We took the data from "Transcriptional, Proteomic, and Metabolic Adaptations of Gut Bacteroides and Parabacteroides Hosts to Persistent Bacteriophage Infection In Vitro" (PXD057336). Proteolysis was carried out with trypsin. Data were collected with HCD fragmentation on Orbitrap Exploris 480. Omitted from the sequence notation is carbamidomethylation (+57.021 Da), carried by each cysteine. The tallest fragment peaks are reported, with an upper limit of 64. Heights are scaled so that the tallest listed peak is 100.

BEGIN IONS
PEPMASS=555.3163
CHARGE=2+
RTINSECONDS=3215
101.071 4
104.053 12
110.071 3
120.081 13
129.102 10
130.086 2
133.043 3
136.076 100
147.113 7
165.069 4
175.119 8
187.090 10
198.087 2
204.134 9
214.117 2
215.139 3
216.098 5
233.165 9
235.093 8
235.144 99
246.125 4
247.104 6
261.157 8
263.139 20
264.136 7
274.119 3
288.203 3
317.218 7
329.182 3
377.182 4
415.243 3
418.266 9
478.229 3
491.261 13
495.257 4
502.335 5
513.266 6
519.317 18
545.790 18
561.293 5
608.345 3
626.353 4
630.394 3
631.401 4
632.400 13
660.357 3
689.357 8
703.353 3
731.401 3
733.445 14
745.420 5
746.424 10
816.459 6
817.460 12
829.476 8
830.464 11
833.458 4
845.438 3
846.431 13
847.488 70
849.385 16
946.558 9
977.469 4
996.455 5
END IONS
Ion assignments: 147.113: y1 +K; 204.134: y2 +G; 317.218: y3 +L; 418.266: y4 +T; 519.317: y5 +T; 632.400: y6 +I; 733.445: y7 +T; 847.488: y8 +N; 946.558: y9 +V; 263.139: b2 +YV; 377.182: b3 +N; 478.229: b4 +T; 129.102: y1-18; 130.086: y1-17; 829.476: y8-18; 830.464: y8-17; 415.243: y8-18^2; 235.144: a2; 198.087: int NT-18; 214.117: int VN; 215.139: int TI; 216.098: int NT; 329.182: int NTI; 136.076: imm. Y
Assignment: YVNTITTLGK
Assignment confidence: 99%
Mods: none | Elemental formula: C50H84N12O16 | Calculated monoisotopic mass: 1108.6128 Da | Share of listed intensity explained: 62% | Cleavages seen: 9 of 9 | Measured neutral mass: 1108.618 Da | Order taken from the database: none